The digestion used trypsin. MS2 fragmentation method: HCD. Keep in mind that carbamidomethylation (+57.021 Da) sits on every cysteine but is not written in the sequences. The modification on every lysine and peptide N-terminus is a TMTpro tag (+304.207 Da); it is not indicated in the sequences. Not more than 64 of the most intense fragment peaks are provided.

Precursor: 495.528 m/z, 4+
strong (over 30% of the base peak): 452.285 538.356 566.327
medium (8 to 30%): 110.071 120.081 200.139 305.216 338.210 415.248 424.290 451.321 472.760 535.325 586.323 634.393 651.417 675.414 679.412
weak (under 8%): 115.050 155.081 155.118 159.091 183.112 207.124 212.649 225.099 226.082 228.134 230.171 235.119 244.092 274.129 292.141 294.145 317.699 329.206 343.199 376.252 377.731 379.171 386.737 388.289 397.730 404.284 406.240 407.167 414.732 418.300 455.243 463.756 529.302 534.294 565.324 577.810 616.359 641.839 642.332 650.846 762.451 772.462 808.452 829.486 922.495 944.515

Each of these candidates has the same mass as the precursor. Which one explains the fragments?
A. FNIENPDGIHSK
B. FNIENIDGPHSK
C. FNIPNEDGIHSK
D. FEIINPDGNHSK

Candidate B.

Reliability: high
Explained peaks: 110.07 -> Imm-H; 120.08 -> Imm-F; 155.08 -> int(GP); 200.14 -> int(NI-CO); 207.12 -> int(PH-CO); 225.10 -> int(HS); 226.08 -> int(EN-H2O); 228.13 -> int(NI); 235.12 -> int(PH); 244.09 -> int(EN); 292.14 -> int(GPH); 305.22 -> cleaved tag; 329.21 -> y3-H2O++; 338.21 -> y3++; 377.73 -> y4-H2O++; 379.17 -> int(GPHS); 386.74 -> y4++; 406.24 -> y5-H2O++; 407.17 -> int(DGPH); 415.25 -> y5++; 424.29 -> a1+; 451.32 -> y1+; 452.29 -> b1+; 463.76 -> y6-H2O++; 472.76 -> y6++; 529.30 -> y7++; 538.36 -> y2+; 566.33 -> b2+; 577.81 -> y8-NH3++; 586.32 -> y8++; 641.84 -> y9-H2O++; 642.33 -> y9-NH3++; 650.85 -> y9++; 651.42 -> a3+; 675.41 -> y3+; 679.41 -> b3+; 772.46 -> y4+; 808.45 -> b4+; 829.49 -> y5+; 922.50 -> b5+; 944.52 -> y6+